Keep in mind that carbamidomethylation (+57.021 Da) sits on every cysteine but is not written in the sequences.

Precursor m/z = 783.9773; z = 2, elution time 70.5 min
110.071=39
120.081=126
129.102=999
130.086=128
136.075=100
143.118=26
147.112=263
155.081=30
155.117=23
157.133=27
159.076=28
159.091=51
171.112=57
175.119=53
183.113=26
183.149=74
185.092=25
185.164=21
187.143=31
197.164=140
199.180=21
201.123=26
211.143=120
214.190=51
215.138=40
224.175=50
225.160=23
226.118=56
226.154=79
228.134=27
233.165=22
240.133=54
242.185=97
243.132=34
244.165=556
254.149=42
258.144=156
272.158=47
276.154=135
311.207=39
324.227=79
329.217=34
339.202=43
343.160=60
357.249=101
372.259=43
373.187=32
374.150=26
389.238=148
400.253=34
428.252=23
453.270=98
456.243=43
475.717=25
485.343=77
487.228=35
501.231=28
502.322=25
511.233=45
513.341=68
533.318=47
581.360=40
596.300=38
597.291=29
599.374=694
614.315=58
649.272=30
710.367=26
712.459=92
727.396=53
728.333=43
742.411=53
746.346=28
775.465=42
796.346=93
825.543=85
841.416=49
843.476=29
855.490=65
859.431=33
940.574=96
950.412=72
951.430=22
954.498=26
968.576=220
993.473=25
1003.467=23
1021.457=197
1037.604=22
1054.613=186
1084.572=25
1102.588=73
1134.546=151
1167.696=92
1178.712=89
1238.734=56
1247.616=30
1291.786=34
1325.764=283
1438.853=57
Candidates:
1) KISAINDLLPLLEK | 99%
Mods: none | Formula: C72H127N17O21 | Precursor mass error: +0.5 ppm | Explained intensity: 64% | Bonds covered: 13 of 13 | Measured neutral mass: 1565.940 Da
Fragment ions:
* 129.102 = y1-H2O
* 130.086 = y1-NH3
* 147.112 = y1
* 159.076 = int SA
* 183.113 = int IS-H2O
* 183.149 = int LP-CO
* 201.123 = int IS
* 211.143 = int LP
* 214.190 = a2
* 215.138 = int LE-CO
* 224.175 = b2-H2O
* 225.160 = b2-NH3
* 228.134 = int IN
* 242.185 = b2
* 243.132 = int LE
* 254.149 = int ISA-H2O
* 258.144 = y2-H2O
* 272.158 = int ISA
* 276.154 = y2
* 311.207 = b3-H2O
* 324.227 = int LLP
* 329.217 = b3
* 343.160 = int IND
* 372.259 = a4
* 389.238 = y3
* 400.253 = b4
* 428.252 = b8++
* 453.270 = int PLLE
* 456.243 = int INDL
* 485.343 = a5
* 502.322 = y4
* 513.341 = b5
* 533.318 = b10++
* 581.360 = y5-H2O
* 599.374 = y5
* 712.459 = y6
* 742.411 = b7
* 775.465 = prec-NH3++
* 825.543 = y7
* 855.490 = b8
* 940.574 = y8
* 968.576 = b9
* 1054.613 = y9
* 1167.696 = y10
* 1178.712 = b11
* 1238.734 = y11
* 1291.786 = b12
* 1325.764 = y12
* 1438.853 = y13
Apparently also in the isolation window: KEFEDFPGAILGTTNCVLIPK, 3+, precursor 783.74. Ions: y2 244.165, y3 357.249, b6 796.346, y7 843.476, b9 1021.457, y10 1102.588, b10 1134.546

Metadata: The origin of the sample is Moorella thermoacetica ATCC 39073. Conditions of this sample: strain: ATCC 39073; material: spores; treatment: sporulation at 55 °C; medium: meat liver agar; extract: total spore protein extract. Protein cleavage by trypsin. Acquisition details: instrument Exactive Plus, fragmentation HCD.